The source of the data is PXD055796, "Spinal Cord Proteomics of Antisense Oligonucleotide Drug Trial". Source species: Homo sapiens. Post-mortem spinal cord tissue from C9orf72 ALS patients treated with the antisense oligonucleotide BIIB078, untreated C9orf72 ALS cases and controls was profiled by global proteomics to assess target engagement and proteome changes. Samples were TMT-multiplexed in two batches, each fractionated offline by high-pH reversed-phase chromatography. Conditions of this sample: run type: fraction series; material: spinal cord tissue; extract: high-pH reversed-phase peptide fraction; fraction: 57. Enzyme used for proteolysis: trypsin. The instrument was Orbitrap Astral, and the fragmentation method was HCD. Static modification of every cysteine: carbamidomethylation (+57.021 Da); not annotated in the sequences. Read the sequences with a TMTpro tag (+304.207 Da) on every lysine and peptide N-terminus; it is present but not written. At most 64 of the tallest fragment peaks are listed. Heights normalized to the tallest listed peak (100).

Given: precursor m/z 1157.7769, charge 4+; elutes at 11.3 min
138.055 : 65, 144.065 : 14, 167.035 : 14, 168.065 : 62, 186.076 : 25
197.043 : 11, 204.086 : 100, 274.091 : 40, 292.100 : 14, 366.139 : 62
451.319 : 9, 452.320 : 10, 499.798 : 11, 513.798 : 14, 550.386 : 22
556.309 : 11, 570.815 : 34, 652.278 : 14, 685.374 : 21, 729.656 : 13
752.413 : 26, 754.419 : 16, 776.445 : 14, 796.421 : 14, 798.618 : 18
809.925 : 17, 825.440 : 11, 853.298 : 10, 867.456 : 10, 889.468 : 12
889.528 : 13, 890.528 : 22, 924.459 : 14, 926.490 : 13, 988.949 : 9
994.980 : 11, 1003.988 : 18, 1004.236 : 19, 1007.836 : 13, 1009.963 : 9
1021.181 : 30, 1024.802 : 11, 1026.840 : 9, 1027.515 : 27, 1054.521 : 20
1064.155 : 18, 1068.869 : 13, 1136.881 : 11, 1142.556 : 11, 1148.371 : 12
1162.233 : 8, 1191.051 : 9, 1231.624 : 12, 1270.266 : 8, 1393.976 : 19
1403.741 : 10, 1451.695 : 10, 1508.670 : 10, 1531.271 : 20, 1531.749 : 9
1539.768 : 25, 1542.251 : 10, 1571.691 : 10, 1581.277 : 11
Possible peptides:
#1 DGSIVIHNLDYSDN(+1548.54)GTFTCDVK with an M+1 precursor - 90%
Modified residues: an N-glycan of composition HexNAc3Hex4NeuAc1 on N14; Molecular formula: C180[13C]14H306N34[15N]4O88S; Monoisotopic mass: 4626.0709 Da; Cleavages seen: 10 of 21; Protein match: Myelin protein P0 (MPZ, P25189); Residues: 109-130; Order not shown by the fragments: D1-V5, L9-S12, D13-N14, G15-F17, C19-D20
Matched peaks:
m/z 138.06: oxonium HexNAc fragment
m/z 144.07: oxonium HexNAc fragment
m/z 168.07: oxonium HexNAc-2H2O
m/z 186.08: oxonium HexNAc-H2O
m/z 204.09: oxonium HexNAc
m/z 274.09: oxonium NeuAc-H2O
m/z 292.10: oxonium NeuAc
m/z 366.14: oxonium HexHexNAc
m/z 451.32: y1
m/z 513.80: b7(2+)
m/z 550.39: y2
m/z 570.82: b8(2+)
m/z 776.45: b5
m/z 809.93: b12(2+)
m/z 825.44: y4
m/z 889.53: b6
m/z 890.53: b6 13C
m/z 924.46: b14(2+)
m/z 926.49: y5
m/z 994.98: b16-NH3(2+)
m/z 1026.84: Y0(3+)
m/z 1162.23: Y2(3+)
m/z 1231.62: y8
m/z 1270.27: Y4(3+)
m/z 1539.77: Y0(2+)